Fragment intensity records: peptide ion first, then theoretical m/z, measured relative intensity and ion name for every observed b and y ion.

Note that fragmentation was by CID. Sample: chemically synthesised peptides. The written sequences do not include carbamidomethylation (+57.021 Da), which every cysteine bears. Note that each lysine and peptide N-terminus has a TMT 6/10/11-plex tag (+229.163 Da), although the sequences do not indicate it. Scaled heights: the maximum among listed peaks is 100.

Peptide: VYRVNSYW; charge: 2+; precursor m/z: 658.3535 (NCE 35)
205.097[6] "y1+", 329.239[19] "b1+", 368.160[10] "y2+", 431.261[17] "b5++", 474.777[46] "b6++", 492.302[12] "b2+", 556.309[100] "b7++", 648.403[25] "b3+",
747.471[4] "b4+", 824.405[8] "y6+", 861.514[6] "b5+", 948.546[15] "b6+", 987.468[44] "y7+", 1111.610[35] "b7+"

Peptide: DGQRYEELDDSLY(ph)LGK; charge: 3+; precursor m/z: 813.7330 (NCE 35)
273.694[1] "y3++", 343.693[4] "b4++", 345.197[6] "b1+", 376.276[15] "y1+", 402.219[1] "b2+", 433.297[13] "y2+", 489.746[14] "b6++", 530.277[1] "b3+",
546.381[12] "y3+", 554.267[11] "b7++", 610.294[4] "y8++", 666.836[2] "y9++", 668.323[63] "b9++", 686.378[4] "b4+", 725.836[100] "b10++", 769.352[14] "b11++",
789.411[16] "y4+", 795.879[22] "y11++", 825.894[5] "b12++", 849.442[1] "b5+", 877.410[1] "y12++", 902.495[7] "y5+", 947.409[13] "b13++", 955.461[3] "y13++",
978.484[1] "b6+", 989.527[33] "y6+", 1003.951[10] "b14++", 1032.462[7] "b15++", 1048.001[9] "y15++", 1104.554[14] "y7+", 1107.527[2] "b7+", 1219.581[4] "y8+",
1220.611[4] "b8+", 1332.665[2] "y9+", 1335.638[1] "b9+", 1450.665[2] "b10+"

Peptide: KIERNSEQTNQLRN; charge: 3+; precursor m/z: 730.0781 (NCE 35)
415.281[3] "b3++", 493.332[7] "b4++", 501.752[2] "y8++", 550.353[3] "b5++", 587.428[7] "b1+", 593.869[5] "b6++", 644.347[7] "y5+", 658.390[27] "b7++",
680.340[22] "y11++", 700.512[100] "b2+", 722.420[3] "b8++", 745.395[3] "y6+", 772.943[3] "b9++", 801.403[3] "y13++", 829.555[20] "b3+", 873.454[10] "y7+",
893.994[23] "b11++", 950.536[13] "b12++", 985.656[2] "b4+", 1028.587[2] "b13++", 1089.528[3] "y9+", 1186.731[3] "b6+", 1203.571[2] "y10+"